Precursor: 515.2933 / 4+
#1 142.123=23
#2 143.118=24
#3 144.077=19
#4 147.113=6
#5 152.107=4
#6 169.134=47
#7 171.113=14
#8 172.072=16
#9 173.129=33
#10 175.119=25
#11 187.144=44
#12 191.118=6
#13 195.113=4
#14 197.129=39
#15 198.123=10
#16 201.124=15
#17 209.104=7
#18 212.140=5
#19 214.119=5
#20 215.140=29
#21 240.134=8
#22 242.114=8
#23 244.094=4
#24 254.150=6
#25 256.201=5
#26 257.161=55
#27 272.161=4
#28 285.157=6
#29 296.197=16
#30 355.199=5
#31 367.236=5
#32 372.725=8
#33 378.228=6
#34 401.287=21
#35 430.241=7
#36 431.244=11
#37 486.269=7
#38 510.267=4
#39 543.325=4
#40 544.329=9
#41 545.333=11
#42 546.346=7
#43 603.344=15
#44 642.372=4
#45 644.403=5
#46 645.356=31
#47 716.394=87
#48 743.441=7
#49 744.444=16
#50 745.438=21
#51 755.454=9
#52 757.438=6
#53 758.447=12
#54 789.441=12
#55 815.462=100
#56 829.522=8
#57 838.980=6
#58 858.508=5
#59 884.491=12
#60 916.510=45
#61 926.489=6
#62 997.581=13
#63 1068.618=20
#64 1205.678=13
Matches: {"(+57.02)-NIPVGTTIHAIELRPGGGAK": 0.85}
Modifications: carbamidomethylation on the N-terminus
Chemical formula: C90H152N28O27
Backbone bonds with an ion: 13 of 19
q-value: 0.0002
From protein: Large ribosomal subunit protein uL2 (rplB, A0ABY6IB14)
Taxon: Streptomyces peucetius
Measured neutral mass: 2057.144 Da
Interpreted peaks:
- a1, 144.077
- y1, 147.113
- b1, 172.072
- y5++, 195.113
- y2-NH3, 201.124
- int(PVG), 254.150
- a2, 257.161
- b2, 285.157
- int(PVGT), 355.199
- int(IPVG), 367.236
- y8++, 378.228
- y6, 486.269
- y12++, 603.344
- y7, 642.372
- y8, 755.454
- y16++, 789.441
- y17++, 838.980
- y9, 884.491
- y10, 997.581
- y11, 1068.618
- y12, 1205.678

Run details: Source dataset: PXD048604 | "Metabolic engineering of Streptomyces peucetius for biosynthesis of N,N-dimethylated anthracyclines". The sample material stems from Streptomyces peucetius subsp. caesius. Proteolysis: trypsin. The fragmentation method was HCD, and the measurements were made on Q Exactive HF.